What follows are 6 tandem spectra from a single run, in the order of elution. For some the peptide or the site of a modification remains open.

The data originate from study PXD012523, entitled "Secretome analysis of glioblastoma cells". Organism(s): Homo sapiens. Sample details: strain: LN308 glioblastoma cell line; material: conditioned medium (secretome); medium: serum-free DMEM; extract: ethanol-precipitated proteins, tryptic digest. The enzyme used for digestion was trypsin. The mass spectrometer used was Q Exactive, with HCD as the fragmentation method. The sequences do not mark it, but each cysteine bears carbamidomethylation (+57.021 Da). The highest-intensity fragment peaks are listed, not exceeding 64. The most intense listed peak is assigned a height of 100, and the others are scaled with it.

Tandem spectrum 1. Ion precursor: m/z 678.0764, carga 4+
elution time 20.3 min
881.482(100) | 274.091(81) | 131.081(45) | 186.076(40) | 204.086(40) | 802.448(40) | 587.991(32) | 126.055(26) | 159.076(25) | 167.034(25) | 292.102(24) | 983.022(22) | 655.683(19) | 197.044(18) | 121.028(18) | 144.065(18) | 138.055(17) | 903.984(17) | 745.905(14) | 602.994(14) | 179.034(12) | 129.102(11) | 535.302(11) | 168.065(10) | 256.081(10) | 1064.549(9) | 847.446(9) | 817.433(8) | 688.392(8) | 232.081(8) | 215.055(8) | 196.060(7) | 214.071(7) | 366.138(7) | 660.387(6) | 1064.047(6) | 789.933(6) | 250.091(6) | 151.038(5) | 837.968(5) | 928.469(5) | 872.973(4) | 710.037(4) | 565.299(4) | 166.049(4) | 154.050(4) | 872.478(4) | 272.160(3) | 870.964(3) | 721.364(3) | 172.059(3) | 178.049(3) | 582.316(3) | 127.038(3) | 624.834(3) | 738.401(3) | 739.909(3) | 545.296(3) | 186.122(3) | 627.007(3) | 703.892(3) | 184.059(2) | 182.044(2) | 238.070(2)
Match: no confident match

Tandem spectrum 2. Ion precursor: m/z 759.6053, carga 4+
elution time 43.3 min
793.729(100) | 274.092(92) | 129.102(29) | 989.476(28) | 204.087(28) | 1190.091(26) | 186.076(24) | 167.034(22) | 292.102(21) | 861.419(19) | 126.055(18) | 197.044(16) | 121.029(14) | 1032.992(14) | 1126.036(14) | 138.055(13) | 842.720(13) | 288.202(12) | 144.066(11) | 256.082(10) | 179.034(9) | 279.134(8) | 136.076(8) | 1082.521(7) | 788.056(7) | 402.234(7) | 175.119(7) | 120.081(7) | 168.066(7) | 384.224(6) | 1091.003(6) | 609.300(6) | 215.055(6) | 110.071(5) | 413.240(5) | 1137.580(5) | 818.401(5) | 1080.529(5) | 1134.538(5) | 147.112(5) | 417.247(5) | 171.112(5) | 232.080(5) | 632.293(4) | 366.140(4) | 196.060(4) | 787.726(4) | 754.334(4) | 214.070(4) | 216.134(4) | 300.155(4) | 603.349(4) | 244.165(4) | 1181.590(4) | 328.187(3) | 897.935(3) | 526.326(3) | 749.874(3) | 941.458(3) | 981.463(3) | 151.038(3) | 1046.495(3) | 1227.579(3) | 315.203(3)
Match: KSVSPSASPVVCYQSNRDELR with O-linked sugar of composition HexNAc1Hex1NeuAc1 (+656.228 Da); the site is not settled
Match probability: 90%
Lower-ranked matches: none
Peak identities:
mz,ion
136.076,imm Y
138.055,HexNAc fragment oxonium
144.066,HexNAc fragment oxonium
168.066,HexNAc-2H2O oxonium
175.119,y1
186.076,HexNAc-H2O oxonium
204.087,HexNAc oxonium
216.134,b2
274.092,NeuAc-H2O oxonium
288.202,y2
292.102,NeuAc oxonium
315.203,b3
366.140,HexHexNAc oxonium
384.224,b4-H2O
402.234,b4
417.247,y3
793.729,Y0(3+)
818.401,y13(2+)
861.419,Y1(3+)
989.476,y17(2+)
1032.992,y18(2+)
1046.495,b19(2+)
1082.521,y19(2+)
1126.036,y20(2+)
1181.590,b12-H2O
1190.091,Y0(2+)

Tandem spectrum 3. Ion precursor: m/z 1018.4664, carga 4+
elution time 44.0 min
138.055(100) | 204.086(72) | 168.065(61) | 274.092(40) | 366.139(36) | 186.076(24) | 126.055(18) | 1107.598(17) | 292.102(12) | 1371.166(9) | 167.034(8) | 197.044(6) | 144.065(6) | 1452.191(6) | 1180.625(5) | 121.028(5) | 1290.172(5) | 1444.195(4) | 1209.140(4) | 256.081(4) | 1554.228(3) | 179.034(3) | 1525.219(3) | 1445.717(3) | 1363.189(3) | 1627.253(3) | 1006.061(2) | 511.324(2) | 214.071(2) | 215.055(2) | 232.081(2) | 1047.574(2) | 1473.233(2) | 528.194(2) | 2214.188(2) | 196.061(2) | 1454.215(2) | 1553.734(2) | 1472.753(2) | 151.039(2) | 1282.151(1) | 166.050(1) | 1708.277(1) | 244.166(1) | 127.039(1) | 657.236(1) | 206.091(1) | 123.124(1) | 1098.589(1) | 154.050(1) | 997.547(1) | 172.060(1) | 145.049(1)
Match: not identified

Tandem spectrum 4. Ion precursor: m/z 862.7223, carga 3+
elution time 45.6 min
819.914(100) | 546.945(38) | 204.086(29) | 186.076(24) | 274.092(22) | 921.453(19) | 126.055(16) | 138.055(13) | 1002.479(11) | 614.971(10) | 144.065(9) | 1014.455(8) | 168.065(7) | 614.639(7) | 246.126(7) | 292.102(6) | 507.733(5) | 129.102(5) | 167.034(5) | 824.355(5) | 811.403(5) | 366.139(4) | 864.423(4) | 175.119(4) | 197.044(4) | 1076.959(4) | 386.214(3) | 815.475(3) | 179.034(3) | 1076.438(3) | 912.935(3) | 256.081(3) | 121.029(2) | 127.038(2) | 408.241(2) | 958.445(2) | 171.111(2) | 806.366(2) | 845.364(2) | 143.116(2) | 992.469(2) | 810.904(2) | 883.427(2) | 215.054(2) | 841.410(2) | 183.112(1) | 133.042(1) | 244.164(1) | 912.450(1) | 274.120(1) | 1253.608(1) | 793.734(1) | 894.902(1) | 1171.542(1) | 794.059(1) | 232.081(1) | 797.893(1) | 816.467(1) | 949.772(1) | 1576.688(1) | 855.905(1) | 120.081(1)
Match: no reliable match

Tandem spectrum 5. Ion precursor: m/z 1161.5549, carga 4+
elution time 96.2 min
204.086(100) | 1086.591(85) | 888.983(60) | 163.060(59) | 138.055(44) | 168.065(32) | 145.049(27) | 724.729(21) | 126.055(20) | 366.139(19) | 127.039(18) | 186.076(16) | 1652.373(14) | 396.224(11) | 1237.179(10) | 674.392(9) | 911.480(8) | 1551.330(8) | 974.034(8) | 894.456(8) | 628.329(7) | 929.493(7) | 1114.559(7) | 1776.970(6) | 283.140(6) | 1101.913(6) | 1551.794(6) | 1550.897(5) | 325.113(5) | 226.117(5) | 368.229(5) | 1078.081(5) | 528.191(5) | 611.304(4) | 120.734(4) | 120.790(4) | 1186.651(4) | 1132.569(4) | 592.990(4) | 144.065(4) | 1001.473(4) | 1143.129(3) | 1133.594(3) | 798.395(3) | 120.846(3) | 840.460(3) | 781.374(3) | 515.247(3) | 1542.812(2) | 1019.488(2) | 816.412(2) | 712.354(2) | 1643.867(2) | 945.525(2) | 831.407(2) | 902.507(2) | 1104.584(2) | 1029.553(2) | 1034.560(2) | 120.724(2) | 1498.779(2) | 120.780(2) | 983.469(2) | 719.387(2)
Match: unknown

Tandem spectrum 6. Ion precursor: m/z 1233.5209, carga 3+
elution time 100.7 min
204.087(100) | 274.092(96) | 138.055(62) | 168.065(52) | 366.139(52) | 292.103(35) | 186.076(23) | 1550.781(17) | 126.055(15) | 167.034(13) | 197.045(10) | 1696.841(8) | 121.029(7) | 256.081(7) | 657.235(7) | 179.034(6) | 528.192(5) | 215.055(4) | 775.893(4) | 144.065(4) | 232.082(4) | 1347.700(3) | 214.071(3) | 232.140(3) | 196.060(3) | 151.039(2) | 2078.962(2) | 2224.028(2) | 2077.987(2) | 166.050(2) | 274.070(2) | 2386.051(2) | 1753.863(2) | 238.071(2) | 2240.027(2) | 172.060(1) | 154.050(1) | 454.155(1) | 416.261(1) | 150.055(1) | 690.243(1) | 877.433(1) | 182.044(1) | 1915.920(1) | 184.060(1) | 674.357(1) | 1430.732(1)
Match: no reliable match